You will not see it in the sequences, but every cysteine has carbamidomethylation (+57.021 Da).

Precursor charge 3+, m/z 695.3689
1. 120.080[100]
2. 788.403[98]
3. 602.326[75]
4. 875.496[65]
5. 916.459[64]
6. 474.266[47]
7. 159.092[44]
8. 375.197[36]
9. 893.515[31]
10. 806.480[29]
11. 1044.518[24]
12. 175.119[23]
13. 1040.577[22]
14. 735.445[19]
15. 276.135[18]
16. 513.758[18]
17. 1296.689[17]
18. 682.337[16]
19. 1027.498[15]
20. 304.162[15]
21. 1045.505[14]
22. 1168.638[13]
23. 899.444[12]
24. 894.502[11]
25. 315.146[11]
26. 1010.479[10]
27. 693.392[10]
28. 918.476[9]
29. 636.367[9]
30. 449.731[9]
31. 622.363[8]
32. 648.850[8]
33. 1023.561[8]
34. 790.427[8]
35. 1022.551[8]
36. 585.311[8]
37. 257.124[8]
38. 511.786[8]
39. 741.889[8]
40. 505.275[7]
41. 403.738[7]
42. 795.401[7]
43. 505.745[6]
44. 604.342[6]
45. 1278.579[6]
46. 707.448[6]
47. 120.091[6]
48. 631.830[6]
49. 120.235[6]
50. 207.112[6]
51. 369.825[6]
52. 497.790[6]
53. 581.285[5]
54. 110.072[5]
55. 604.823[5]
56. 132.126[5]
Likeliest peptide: LPGPLGTVASFQQWQVAER [high, 98%]
Modifications: none | Molecular formula: C95H146N26O27 | Monoisotopic mass: 2083.0851 Da | Mass error: -0.1 ppm | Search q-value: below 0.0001 | Precursor neutral mass: 2083.085 Da | Residues the ladder does not order: L1-T7
Ions assigned: 120.080 F immonium | 788.403 y6 | 602.326 y5 | 875.496 b10-H2O | 916.459 y7 | 474.266 y4 | 159.092 W immonium | 375.197 y3 | 893.515 b10 | 806.480 b9 | 1044.518 y8 | 175.119 y1 | 1040.577 b11 | 735.445 b8 | 276.135 internal FQ | 513.758 y8-H2O++ | 1296.689 b13 | 1027.498 y8-NH3 | 304.162 y2 | 1168.638 b12 | 899.444 y7-NH3 | 315.146 internal QW | 636.367 b7 | 449.731 y7-H2O++ | 1023.561 b11-H2O M+1 | 1022.551 b11-H2O | 257.124 internal QQ | 795.401 y14-NH3++ | 707.448 a8

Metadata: Origin (species): Homo sapiens. Conditions of this sample: material: colon biopsy tissue; clinical group: severe ulcerative colitis; treatment: none (no infliximab history). The proteins underwent trypsin digestion. Instrument: Orbitrap Exploris 480; fragmentation: HCD.